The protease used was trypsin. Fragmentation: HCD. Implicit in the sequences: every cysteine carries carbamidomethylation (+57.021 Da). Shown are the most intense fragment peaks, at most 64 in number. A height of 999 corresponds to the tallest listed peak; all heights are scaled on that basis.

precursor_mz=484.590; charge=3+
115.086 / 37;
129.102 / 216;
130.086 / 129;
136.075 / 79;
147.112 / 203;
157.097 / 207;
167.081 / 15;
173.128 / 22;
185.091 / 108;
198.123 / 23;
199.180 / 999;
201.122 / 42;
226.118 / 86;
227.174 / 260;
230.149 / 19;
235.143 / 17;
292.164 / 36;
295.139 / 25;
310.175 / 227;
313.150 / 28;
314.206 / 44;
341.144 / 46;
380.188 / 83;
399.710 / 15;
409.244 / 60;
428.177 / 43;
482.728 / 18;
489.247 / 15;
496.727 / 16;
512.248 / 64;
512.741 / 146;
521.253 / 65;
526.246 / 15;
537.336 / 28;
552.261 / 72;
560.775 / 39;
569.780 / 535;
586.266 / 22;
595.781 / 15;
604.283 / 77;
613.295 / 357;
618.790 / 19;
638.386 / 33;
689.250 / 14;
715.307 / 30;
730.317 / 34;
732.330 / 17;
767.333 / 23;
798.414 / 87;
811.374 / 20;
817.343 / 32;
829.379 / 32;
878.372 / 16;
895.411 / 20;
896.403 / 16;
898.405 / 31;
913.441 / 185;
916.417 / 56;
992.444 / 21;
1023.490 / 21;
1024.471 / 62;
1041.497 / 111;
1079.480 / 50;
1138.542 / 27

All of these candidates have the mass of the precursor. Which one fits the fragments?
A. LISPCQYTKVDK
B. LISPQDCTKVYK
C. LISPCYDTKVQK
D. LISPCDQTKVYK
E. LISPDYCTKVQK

The answer is B. Looking at matched b and y ions, we get 8 for A, 15 for B, 8 for C, 12 for D and 8 for E.

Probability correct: 0.99
Marked peaks:
199.180,a2
569.780,y9^2+
613.295,y10^2+
227.174,b2
310.175,y2
129.102,y1-18
157.097,internal SP-28
147.112,y1
913.441,y7
512.741,y8-17^2+
130.086,y1-17
1041.497,y8
185.091,internal SP
798.414,y6
226.118,internal PQ
380.188,y9^3+
136.075,Y immonium
521.253,y8^2+
512.248,y8-18^2+
1024.471,y8-17
409.244,y3
341.144,internal PQD
314.206,b3
428.177,internal SPQD
201.122,internal IS
560.775,y9-18^2+
292.164,y2-18
730.317,internal PQDCTK
638.386,y5
313.150,internal SPQ
537.336,y4
1138.542,y9
295.139,internal SPQ-18
198.123,internal PQ-28
173.128,internal IS-28
1023.490,y8-18
230.149,internal TK
399.710,y6^2+
489.247,internal CTKV
167.081,internal SP-18